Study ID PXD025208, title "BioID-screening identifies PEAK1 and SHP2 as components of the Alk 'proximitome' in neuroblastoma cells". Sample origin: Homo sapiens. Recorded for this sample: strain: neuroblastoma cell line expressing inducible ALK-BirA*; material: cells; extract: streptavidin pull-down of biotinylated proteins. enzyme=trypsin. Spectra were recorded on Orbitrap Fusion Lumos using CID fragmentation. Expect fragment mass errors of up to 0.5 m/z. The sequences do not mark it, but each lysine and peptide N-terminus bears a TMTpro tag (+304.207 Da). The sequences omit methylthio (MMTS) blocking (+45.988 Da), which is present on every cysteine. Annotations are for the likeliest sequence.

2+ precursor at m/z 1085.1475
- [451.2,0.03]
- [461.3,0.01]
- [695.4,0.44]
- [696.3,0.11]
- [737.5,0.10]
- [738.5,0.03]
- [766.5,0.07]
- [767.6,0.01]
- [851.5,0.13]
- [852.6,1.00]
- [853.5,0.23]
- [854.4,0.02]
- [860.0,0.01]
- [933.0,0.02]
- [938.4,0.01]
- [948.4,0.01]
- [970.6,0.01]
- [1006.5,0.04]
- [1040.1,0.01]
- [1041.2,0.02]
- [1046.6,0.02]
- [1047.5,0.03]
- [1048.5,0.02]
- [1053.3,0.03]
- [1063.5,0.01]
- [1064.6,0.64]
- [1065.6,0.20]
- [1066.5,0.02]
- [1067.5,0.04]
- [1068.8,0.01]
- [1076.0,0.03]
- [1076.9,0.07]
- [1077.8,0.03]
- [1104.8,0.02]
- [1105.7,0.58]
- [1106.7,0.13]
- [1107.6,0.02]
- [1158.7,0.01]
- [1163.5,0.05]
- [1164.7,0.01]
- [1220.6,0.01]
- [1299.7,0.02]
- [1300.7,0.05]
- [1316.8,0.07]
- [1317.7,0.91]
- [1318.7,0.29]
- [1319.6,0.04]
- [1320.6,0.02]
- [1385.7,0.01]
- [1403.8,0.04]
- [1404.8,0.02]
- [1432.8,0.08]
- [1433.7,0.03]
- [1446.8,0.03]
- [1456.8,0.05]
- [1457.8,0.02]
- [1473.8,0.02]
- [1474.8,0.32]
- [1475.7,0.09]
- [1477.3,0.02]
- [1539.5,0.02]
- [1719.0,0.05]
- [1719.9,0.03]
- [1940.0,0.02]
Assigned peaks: {"b2": 852.6, "y10": 1317.7, "y7": 1064.6, "b5": 1105.7, "y3": 695.4, "b9": 1474.8, "y10 13C": 1318.7, "y7 13C": 1065.6, "b5 13C": 1106.7, "y3 13C": 696.3, "b1": 737.5, "b9 13C": 1475.7, "y11": 1432.8, "b7": 1316.8, "y4": 766.5, "y10-NH3": 1300.7, "b11": 1719.0, "b9-H2O": 1456.8, "b4": 1006.5, "b8": 1403.8, "y11 13C": 1433.7, "y7-NH3": 1047.5, "b11 13C": 1719.9, "y1": 451.2, "a9": 1446.8, "b1 13C": 738.5, "y7-H2O": 1046.6, "b8 13C": 1404.8, "y7-NH3 13C": 1048.5, "y4 13C": 767.6}
Ranking:
#1 KDPGVPNSAPFK (confident)
Mods: only the fixed ones
Calculated monoisotopic mass: 2168.2775 Da
Precursor mass error: +1.3 ppm
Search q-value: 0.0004
Protein match: Guanine nucleotide-binding protein-like 3 (GNL3, Q9BVP2)
Protein positions: 46-57
Observed mass: 2168.280 Da